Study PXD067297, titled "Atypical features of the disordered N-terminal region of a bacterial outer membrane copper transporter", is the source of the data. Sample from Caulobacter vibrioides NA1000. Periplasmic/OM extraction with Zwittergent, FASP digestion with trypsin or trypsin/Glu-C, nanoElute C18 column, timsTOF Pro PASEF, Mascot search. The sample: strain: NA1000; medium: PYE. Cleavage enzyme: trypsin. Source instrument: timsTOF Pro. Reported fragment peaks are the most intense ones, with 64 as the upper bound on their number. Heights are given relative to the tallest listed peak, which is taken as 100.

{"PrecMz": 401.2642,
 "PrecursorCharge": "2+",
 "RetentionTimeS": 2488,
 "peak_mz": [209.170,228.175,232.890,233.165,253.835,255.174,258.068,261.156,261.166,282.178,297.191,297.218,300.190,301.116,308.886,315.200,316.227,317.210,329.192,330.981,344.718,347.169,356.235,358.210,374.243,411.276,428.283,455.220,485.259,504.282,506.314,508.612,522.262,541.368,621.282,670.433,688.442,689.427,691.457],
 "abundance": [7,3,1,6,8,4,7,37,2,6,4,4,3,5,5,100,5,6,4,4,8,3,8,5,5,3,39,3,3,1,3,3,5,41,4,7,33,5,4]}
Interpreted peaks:
  315.200 y3
  428.283 y4
  541.368 y5
  688.442 y6
  344.718 y6^2
  261.156 b2
  374.243 b3
  297.191 y3-18
  356.235 b3-18
  233.165 a2
  282.178 internal LPA
Leading candidate: LFLLPAK, 0.95
Mods: none; Monoisotopic mass: 800.5160 Da; Precursor error: -2.7 ppm; Intensity explained: 71%; Backbone bonds with an ion: 4 of 6; Source protein: Acylamino-acid-releasing enzyme (CCNA_02065, A0A0H3C9P9); Protein positions: 410-416; Species: Caulobacter vibrioides; Specificity: one end was not made by the enzyme; Stretches of unproven order: P5-K7